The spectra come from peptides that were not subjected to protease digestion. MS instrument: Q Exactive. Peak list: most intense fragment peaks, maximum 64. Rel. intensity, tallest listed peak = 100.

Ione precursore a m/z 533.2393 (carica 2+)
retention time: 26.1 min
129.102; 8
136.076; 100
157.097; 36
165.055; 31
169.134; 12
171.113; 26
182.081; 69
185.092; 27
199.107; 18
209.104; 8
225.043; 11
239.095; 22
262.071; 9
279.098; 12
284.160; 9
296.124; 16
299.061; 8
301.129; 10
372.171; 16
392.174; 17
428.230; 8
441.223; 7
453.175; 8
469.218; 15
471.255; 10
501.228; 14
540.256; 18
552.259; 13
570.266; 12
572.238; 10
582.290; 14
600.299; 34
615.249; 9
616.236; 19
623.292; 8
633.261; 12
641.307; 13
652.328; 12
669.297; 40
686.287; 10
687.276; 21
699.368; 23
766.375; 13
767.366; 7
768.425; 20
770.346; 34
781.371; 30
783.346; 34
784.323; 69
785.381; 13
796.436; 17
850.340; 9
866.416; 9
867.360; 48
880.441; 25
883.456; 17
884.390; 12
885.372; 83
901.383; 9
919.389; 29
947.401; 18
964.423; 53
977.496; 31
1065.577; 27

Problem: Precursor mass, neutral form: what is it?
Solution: Using (m/z − 1.00728) × 2, the mass is 1064.464 Da.

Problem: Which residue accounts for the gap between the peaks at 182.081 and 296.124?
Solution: Gap: 114.043 | Match: asparagine (N) | Residue mass: 114.043

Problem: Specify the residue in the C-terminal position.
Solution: Tyrosine, written Y.

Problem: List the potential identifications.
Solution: TPAYHAENY
Posterior probability: 99%

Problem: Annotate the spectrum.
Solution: 136.076 [Y immonium], 182.081 [y1], 964.423 [y8], 867.360 [y7], 669.297 [int. PAYHAE], 770.346 [b7], 171.113 [a2], 616.236 [y5-NH3], 540.256 [int. PAYHA], 199.107 [b2], 296.124 [y2], 469.218 [int. PAYH], 641.307 [b6], 552.259 [b5-H2O], 884.390 [b8], 570.266 [b5], 633.261 [y5], 279.098 [y2-NH3], 850.340 [y7-NH3], 615.249 [y5-H2O], 623.292 [b6-H2O]
Looks chimeric with: SPVENKEVY, charge 2, m/z 532.77; its peaks: 185.092 [b2], 284.160 [b3], 652.328 [y5], 781.371 [y6], 880.441 [y7], 883.456 [b8], 977.496 [y8]